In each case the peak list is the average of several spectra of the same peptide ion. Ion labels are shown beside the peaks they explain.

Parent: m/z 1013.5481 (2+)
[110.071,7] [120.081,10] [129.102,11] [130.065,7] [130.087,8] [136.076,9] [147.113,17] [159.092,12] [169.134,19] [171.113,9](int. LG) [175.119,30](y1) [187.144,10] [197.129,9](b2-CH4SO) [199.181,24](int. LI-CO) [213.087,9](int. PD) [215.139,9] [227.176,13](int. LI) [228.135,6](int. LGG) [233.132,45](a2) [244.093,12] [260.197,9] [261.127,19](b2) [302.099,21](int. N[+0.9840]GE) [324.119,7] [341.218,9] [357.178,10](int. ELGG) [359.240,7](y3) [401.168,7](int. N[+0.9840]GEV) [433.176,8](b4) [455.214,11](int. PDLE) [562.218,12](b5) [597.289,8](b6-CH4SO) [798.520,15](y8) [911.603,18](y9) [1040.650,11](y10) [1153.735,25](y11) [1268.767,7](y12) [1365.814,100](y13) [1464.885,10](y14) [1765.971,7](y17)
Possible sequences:
- M[+15.9949]LN[+0.9840]GEVPDLELGGVLIALR (confidence 99%)
Modified residues: oxidation on M1 and deamidation on N3; Molecular formula: C89H152N22O29S; Monoisotopic mass: 2025.0816 Da; Explained intensity: 74%; Bonds covered: 11 of 18; Protein match: Uncharacterized protein YbiB (ybiB, P30177); Location: 32-50

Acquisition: Sampled organism(s): Escherichia coli. The spectra were recorded with HCD fragmentation.